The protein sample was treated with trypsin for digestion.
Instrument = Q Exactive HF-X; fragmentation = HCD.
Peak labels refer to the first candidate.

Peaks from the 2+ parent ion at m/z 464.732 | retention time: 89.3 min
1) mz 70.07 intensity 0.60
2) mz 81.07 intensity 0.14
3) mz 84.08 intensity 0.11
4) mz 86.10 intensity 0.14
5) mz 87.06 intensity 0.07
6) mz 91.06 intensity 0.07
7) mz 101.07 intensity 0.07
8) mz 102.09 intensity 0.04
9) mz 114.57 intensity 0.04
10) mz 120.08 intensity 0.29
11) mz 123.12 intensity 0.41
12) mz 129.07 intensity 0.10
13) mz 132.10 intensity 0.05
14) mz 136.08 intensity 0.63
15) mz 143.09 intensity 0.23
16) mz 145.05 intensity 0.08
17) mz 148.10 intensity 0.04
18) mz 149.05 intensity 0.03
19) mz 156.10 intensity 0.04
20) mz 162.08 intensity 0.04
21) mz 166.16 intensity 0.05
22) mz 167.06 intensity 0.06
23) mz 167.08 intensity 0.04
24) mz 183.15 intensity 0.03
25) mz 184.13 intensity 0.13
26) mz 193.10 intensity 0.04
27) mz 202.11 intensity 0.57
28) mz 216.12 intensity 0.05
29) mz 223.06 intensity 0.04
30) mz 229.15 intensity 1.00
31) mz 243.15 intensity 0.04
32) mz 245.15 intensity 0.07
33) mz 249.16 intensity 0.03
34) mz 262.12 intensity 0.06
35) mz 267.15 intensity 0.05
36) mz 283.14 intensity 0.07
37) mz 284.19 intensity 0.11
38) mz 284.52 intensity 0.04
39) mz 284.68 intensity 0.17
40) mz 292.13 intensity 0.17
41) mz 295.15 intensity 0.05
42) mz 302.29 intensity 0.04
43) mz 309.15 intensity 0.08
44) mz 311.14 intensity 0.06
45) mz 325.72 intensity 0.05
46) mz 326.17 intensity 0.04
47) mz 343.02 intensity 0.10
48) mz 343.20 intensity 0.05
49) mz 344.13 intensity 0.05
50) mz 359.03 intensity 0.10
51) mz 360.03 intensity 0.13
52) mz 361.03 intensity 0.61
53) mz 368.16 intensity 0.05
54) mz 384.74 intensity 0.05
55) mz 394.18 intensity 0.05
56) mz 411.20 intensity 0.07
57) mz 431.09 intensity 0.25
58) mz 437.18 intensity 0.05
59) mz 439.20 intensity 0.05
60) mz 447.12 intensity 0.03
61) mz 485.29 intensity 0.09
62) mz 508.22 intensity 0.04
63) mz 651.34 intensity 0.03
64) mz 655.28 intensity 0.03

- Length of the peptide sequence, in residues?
  Number of residues: 8.

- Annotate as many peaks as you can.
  {"132.10": "y_1", "229.15": "y_2", "343.20": "y_3", "129.07": "b_2", "292.13": "b_3", "439.20": "b_4", "326.17": "y_3-NH3", "101.07": "a_2", "411.20": "a_4", "368.16": "int. GYF", "70.07": "immonium P", "86.10": "immonium L/I", "87.06": "immonium N", "120.08": "immonium F", "136.08": "immonium Y"}

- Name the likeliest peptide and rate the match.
  AGYFFNPL
Match confidence: 99%

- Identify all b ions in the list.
  b2, b3 and b4.

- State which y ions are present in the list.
  y1, y2 and y3.

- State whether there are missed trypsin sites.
  There are none.

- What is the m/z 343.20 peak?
  Assignment for m/z 343.20: y_3, i.e. the last 3 residues (NPL), charge 1+.